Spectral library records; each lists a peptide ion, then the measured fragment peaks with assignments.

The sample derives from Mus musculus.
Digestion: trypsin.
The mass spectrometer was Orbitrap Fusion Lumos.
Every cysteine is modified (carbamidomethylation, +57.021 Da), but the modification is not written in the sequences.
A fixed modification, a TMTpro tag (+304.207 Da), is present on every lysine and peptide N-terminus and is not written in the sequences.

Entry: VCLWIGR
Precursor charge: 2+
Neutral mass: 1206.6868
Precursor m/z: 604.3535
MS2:
  (1052.580,100)
  (1051.578,65)
  (1046.567,32)
  (175.120,29) y1
  (159.092,25) immonium W
  (677.398,24) b3
  (807.462,23)
  (564.317,19) b2
  (1035.559,18)
  (157.097,16)
  (460.202,15) internal CLW
  (213.088,13)
  (806.456,12)
  (274.123,12)
  (300.121,12)
  (451.324,11)
  (580.370,11)
  (404.288,11) b1
  (185.093,10)
  (863.477,10) b4
  (1034.560,9)
  (804.425,9) y6
  (230.172,9)
  (978.543,8)
  (649.398,8) a3
  (709.405,7)
  (644.391,7) y5
  (531.305,7) y4
  (112.088,7) immonium R-NH3
  (300.173,7)
  (305.216,7) cleaved tag
  (272.176,7)
  (835.484,7) a4
  (215.115,6) y2-NH3
  (1029.542,6)
  (232.142,6) y2
  (961.564,6)
  (345.227,6) y3
  (158.094,5) y1-NH3
  (246.129,5)
  (383.158,5)
  (314.136,5)
  (494.291,5)
  (199.109,5)
  (1081.579,5)
  (960.543,5)
  (116.071,4)
  (1079.563,4)
  (282.111,4)
  (376.292,4) a1
  (680.367,4)
  (708.368,4)
  (227.104,4)
  (679.362,4)
  (473.305,4)
  (328.200,4) y3-NH3
  (821.444,3)
  (120.081,3)
  (903.488,3)
  (110.072,3)
  (395.233,3)
  (493.280,3)
  (356.148,3)
  (573.291,3) internal CLWI
Chance of being right: 0.99

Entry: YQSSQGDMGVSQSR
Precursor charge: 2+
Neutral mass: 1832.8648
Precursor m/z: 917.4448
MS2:
  (764.376,100) y7
  (1679.763,56)
  (1678.755,43)
  (468.282,30) b1
  (1673.765,23)
  (440.285,22) a1
  (175.120,21) y1
  (230.172,20)
  (305.216,18) cleaved tag
  (1661.753,16)
  (596.340,14) b2
  (1071.512,13)
  (937.428,12)
  (633.330,12) y6
  (1152.518,11)
  (477.245,11) y4
  (1367.602,10)
  (1239.548,10)
  (1070.503,9) b7
  (262.152,8) y2
  (245.127,8) y2-NH3
  (1530.688,8)
  (216.100,7) internal QS
  (1681.736,7)
  (461.214,7)
  (1258.572,7) b9
  (908.941,6) precursor-NH3²⁺
  (683.372,6) b3
  (1151.520,6) y11
  (303.132,6) internal QSS
  (862.389,6) y8-NH3
  (233.182,6)
  (1350.571,6)
  (112.087,5) immonium R-NH3
  (1660.750,5)
  (1677.827,5)
  (1238.555,5) y12
  (390.216,5) y3
  (313.158,5)
  (280.598,5)
  (443.196,5)
  (479.482,5)
  (425.182,4)
  (310.694,4)
  (449.782,4)
Chance of being right: 0.99

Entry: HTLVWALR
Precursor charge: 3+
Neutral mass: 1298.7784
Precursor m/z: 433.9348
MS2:
  (175.120,100) y1
  (442.275,87) b1
  (221.642,82) b1²⁺
  (545.323,75) y4
  (644.387,75) y5
  (272.166,73) b2²⁺
  (207.644,67)
  (110.072,62) immonium H
  (305.705,58)
  (263.160,54) b2-H2O²⁺
  (305.216,46) cleaved tag
  (543.324,42) b2
  (414.282,40) a1
  (249.163,34)
  (159.093,33) immonium W
  (359.242,31) y3
  (406.265,28)
  (187.145,26)
  (525.316,26) b2-H2O
  (757.478,24) y6
  (250.153,22)
  (271.177,22) y2-NH3
  (236.155,21)
  (499.294,21)
  (258.168,20)
  (357.194,18) internal VWA
  (452.327,18)
  (154.123,18)
  (104.053,17)
  (342.214,17) y3-NH3
  (158.094,17) y1-NH3
  (1176.475,17)
  (858.532,17) y7
  (258.124,16) internal WA
  (451.324,15)
  (287.881,15)
  (136.077,15)
  (112.111,14)
  (116.071,14)
  (146.987,13)
Chance of being right: 0.99

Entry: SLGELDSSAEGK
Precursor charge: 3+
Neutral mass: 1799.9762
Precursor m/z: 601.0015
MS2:
  (691.397,100) b4
  (508.343,45) y2
  (451.323,39) y1
  (562.357,34) b3
  (637.388,28) y3
  (136.076,26)
  (305.216,23) cleaved tag
  (230.170,22)
  (102.055,21) immonium E
  (505.329,17) b2
  (419.259,16)
  (110.072,15)
  (629.396,15)
  (548.373,14)
  (229.120,12) internal LD
  (392.248,11) b1
  (919.501,11) b6
  (388.290,11)
  (120.081,10)
  (619.382,9) y3-H2O
  (663.407,8) a4
  (175.120,8)
  (574.389,8)
  (708.416,8) y4
  (566.351,8)
  (436.258,7)
  (274.690,7)
  (368.234,7)
  (187.072,7) internal GE
  (773.381,7)
  (173.093,7) internal AE-CO
  (376.255,7)
  (503.355,7)
  (286.163,7)
  (638.382,7)
  (804.486,6) b5
  (254.676,6) y2²⁺
  (155.081,6)
  (755.376,5)
  (491.279,5)
  (255.695,5)
  (104.054,5)
  (434.264,5)
  (201.088,5) internal AE
  (701.418,5)
  (404.286,5)
  (657.423,5)
  (157.062,5)
  (971.526,5)
  (155.105,4)
  (106.926,4)
  (323.225,4)
  (141.069,4)
Chance of being right: 0.99

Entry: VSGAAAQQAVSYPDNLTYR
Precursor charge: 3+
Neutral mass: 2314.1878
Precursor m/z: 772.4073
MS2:
  (690.411,100) b5
  (761.449,82) b6
  (619.377,82) b4
  (110.072,74)
  (878.439,59) y7
  (451.324,49)
  (666.366,47) y5
  (175.121,47) y1
  (1128.539,40) y9
  (230.172,38)
  (404.285,30) b1
  (288.205,30)
  (305.217,28) cleaved tag
  (310.193,27)
  (418.304,27)
  (101.071,25) immonium Q
  (1227.582,24) y10
  (345.708,23)
  (136.077,22) immonium Y
  (200.106,21)
  (212.106,21)
  (1298.652,21) y11
  (732.499,21)
  (889.512,21) b7
  (544.806,20)
  (240.099,18)
  (262.563,17)
  (120.082,17)
  (342.160,17)
Chance of being right: 0.99

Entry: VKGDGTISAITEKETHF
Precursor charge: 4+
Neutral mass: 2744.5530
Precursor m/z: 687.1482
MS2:
  (110.072,100) immonium H
  (583.856,44) b6²⁺
  (303.147,39) y2
  (683.916,38) b8²⁺
  (719.429,37) b9²⁺
  (640.396,31) b7²⁺
  (230.171,28)
  (305.217,26) cleaved tag
  (504.820,25) b4²⁺
  (710.432,24) b9-H2O²⁺
  (388.290,24)
  (451.323,24)
  (719.940,16)
  (675.407,16) b8-NH3²⁺
  (239.116,16) internal TH
  (792.447,15) internal TEKE
  (404.283,15) b1
  (547.343,14)
  (674.910,14) b8-H2O²⁺
  (562.357,13) internal EK
  (342.705,12)
  (323.227,12)
  (663.397,12)
  (120.082,11) immonium F
  (893.496,11)
  (776.460,11)
  (781.470,11) b14³⁺
  (574.850,9) b6-H2O²⁺
  (404.195,9) y3
  (102.056,9) immonium E
  (809.475,9)
  (1217.655,9)
  (1219.658,8)
  (376.292,8) a1
  (614.388,8)
  (800.140,8)
  (533.335,7) b5²⁺
  (705.442,7)
  (1196.650,7)
  (175.119,7)
  (965.546,7) y5
  (1095.128,7)
  (465.259,7)
  (1277.673,7)
  (434.263,7)
  (383.909,7)
  (514.795,6)
  (637.388,6)
  (452.321,6)
  (195.089,6)
  (829.427,6)
  (411.931,6)
  (108.823,5)
  (116.765,5)
  (100.022,5)
  (421.449,5)
  (156.483,5)
Chance of being right: 0.99